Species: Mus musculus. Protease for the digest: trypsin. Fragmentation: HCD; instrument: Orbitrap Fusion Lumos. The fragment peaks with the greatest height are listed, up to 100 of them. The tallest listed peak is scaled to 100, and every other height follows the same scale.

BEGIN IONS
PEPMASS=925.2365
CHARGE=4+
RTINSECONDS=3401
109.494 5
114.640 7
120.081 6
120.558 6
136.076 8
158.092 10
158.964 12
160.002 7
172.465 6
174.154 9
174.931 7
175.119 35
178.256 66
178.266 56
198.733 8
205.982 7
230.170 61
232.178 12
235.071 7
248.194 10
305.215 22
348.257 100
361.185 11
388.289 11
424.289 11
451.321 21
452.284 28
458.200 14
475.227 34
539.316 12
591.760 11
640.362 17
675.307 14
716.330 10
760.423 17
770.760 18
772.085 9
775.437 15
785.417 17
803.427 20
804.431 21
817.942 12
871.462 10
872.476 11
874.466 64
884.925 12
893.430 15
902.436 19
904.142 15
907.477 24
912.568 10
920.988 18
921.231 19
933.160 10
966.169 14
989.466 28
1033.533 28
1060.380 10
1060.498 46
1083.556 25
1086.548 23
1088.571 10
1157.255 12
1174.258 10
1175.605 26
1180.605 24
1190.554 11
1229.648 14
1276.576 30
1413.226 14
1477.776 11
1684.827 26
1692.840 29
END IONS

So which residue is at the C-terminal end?
That is arginine (R).

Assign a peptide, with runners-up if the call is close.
{"(+304.21)-FSTYAPDK(+304.21)DENK(+304.21)LSEASGGLAENGER": "high"}

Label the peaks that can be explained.
175.119	y1
361.185	y3
475.227	y4
675.307	y6
902.436	y9
989.466	y10
1060.498	y11
1276.576	y13
871.462	y19+++
452.284	b1
539.316	b2
640.362	b3
803.427	b4
874.466	b5
1086.548	b7
158.092	y1-NH3
458.200	y4-NH3
785.417	b4-H2O
424.289	a1
775.437	a4
920.988	p-NH3++++
120.081	Imm-F
136.076	Imm-Y
305.215	intact tag
921.231	p-NH3++++ iso1